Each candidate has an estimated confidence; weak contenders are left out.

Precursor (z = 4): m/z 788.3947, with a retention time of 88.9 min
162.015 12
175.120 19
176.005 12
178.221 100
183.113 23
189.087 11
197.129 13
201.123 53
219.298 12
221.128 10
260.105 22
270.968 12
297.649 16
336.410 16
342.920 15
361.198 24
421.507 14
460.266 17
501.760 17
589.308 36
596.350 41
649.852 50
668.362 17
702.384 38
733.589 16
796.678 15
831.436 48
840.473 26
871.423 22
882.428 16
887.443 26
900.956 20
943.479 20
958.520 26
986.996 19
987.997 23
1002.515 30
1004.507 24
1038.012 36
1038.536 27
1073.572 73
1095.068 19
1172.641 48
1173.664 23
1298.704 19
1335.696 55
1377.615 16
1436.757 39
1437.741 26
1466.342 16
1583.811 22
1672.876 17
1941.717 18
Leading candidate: EVFTK[GG]NMLTSSGASFTYVK[GG]EIEVWR
Confidence: 90%
Could also be: none in contention
Modified residues: a diglycine remnant of ubiquitin on K5 and a diglycine remnant of ubiquitin on K19
Error: +0.2 ppm
Protein: E3 ubiquitin-protein ligase RNF213 (RNF213, Q63HN8)
Residues: 916-940
Neutral mass: 3149.550 Da
Order not fixed by the main ion series: E1-T9, S11-S14
Fragment ions: 175.120 = y1+ +R | 361.198 = y2+ +W | 460.266 = y3+ +V | 589.308 = y4+ +E | 702.384 = y5+ +I | 831.436 = y6+ +E | 1073.572 = y7+ +K[GG] | 1172.641 = y8+ +V | 1335.696 = y9+ +Y | 668.362 = y9++ | 1436.757 = y10+ +T | 1583.811 = y11+ +F | 943.479 = y15++ | 986.996 = y16++ +S | 201.123 = a2+

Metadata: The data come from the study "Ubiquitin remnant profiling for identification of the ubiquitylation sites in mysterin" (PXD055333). Derived from Homo sapiens. HEK293T lysates trypsin-digested; K-ε-GG ubiquitin remnant peptides enriched (PTMScan kit); EASY-nLC 1200 C18 120-min gradient; Orbitrap Fusion Lumos DDA, HCD 30%. Sample details: strain: HEK293T; material: cells; genotype: mysterin RZ finger mutant (H4509A) overexpression; extract: K-ε-GG ubiquitin remnant peptide enrichment. The digestion used trypsin. How were the spectra acquired? On Orbitrap Fusion Lumos, using HCD.